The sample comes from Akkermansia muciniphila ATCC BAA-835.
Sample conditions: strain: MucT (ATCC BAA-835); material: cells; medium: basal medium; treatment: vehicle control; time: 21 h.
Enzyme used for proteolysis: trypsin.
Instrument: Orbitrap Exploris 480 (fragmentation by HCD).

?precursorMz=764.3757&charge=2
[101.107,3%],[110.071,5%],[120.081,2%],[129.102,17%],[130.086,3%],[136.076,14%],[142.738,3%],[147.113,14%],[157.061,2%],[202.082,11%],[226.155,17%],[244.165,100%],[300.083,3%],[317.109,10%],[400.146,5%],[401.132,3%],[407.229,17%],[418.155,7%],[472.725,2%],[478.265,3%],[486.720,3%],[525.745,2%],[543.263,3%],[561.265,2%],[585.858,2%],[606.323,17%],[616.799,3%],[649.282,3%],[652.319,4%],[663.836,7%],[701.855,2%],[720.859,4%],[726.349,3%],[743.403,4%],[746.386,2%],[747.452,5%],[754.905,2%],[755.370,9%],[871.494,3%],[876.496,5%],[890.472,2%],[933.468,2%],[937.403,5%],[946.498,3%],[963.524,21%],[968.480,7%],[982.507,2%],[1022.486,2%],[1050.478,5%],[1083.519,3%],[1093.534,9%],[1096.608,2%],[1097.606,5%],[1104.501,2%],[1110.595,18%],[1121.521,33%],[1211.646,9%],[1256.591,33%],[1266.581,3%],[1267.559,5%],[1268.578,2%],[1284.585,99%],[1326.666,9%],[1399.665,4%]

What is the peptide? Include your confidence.
  SNDTFSERLAYPK (secure, 99%)

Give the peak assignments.
101.107 imm. K, 120.081 imm. F, 129.102 y1-H2O, 130.086 y1-NH3, 136.076 imm. Y, 147.113 y1, 202.082 b2, 226.155 y2-H2O, 244.165 y2, 300.083 b3-NH3, 317.109 b3, 400.146 b4-H2O, 401.132 b4-NH3, 407.229 y3, 418.155 b4, 478.265 y4, 525.745 b9²⁺, 561.265 b10²⁺, 606.323 y10²⁺, 663.836 y11²⁺, 720.859 y12²⁺, 747.452 y6, 755.370 p-H2O²⁺, 876.496 y7, 937.403 b8, 946.498 y8-NH3, 963.524 y8, 1022.486 a9, 1050.478 b9, 1093.534 a10, 1104.501 b10-NH3, 1110.595 y9, 1121.521 b10, 1211.646 y10, 1256.591 a11, 1266.581 b11-H2O, 1267.559 b11-NH3, 1284.585 b11, 1326.666 y11

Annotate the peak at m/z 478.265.
At m/z 478.265: y4, corresponding to the last 4 residues (AYPK), charge 1+.

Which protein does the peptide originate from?
Citrate synthase (Amuc_1572, B2ULK6), residues 2 to 14.

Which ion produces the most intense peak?
m/z 244.165 is assigned as y2, that is, the last 2 residues (PK), charge 1+.

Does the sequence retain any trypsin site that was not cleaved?
Missed cleavage count: 1; located after R8.